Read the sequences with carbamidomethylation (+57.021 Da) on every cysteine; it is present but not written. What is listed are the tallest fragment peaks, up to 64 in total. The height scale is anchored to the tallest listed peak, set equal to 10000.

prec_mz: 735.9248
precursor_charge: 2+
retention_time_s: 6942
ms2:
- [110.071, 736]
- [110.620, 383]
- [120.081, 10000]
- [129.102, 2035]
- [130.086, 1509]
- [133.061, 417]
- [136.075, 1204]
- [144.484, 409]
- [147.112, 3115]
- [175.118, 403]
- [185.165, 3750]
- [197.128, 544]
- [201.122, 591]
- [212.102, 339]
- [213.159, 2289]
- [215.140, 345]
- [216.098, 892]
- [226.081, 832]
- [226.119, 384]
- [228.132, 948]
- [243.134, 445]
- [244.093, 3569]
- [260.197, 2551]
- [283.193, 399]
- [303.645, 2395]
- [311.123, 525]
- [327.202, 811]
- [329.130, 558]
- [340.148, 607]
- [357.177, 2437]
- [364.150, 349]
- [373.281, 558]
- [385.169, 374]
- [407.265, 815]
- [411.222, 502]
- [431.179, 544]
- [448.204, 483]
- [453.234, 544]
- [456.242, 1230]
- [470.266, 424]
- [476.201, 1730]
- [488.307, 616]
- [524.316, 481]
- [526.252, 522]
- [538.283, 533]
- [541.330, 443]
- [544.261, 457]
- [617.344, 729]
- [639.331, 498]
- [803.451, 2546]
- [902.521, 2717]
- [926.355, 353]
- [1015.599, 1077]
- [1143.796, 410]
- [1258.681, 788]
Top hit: VLNELVSVEDLLK
Certainty: 99%
Modified residues: none; Calculated monoisotopic mass: 1469.8341 Da; Precursor mass error: +0.6 ppm; Observed mass: 1469.835 Da
Peak assignments: 129.102 y1-H2O; 130.086 y1-NH3; 147.112 y1; 185.165 a2; 213.159 b2; 260.197 y2; 327.202 b3; 357.177 internal LNE; 373.281 y3; 431.179 internal SVED; 456.242 b4; 488.307 y4; 617.344 y5; 803.451 y7; 902.521 y8; 1015.599 y9; 1258.681 y11

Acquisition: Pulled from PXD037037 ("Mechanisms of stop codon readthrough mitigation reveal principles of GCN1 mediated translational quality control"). Organisms in this study: Caenorhabditis elegans and Homo sapiens. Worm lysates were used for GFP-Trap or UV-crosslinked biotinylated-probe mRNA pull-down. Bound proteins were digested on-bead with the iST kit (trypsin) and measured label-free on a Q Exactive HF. The protease used was trypsin. Instrument used: Q Exactive HF. Fragmentation used: HCD.